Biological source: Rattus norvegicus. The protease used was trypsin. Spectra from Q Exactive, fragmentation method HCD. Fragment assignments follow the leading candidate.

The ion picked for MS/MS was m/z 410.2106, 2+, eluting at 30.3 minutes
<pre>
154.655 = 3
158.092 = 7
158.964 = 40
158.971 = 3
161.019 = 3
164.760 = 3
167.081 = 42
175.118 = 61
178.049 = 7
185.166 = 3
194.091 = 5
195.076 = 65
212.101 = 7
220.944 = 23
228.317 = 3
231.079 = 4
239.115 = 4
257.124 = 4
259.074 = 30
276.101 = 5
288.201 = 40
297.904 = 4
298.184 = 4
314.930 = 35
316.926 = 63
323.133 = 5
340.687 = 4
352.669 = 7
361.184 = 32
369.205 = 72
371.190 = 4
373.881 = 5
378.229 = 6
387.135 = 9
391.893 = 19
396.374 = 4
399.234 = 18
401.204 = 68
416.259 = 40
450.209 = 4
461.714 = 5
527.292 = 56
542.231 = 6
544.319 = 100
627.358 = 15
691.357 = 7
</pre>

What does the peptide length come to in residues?
Length: 7 residues.

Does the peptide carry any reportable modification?
The answer is no.

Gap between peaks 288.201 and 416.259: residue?
Peak-to-peak difference 128.058; matches glutamine (Q), residue mass 128.059.

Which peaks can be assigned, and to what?
175.118 [y1], 288.201 [y2], 416.259 [y3], 544.319 [y4], 276.101 [b3], 158.092 [y1-NH3], 399.234 [y3-NH3], 527.292 [y4-NH3], 387.135 [b4-NH3], 401.204 [precursor-H2O++], 257.124 [internal-QQ]

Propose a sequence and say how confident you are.
MSGQQLR
ID confidence: 85%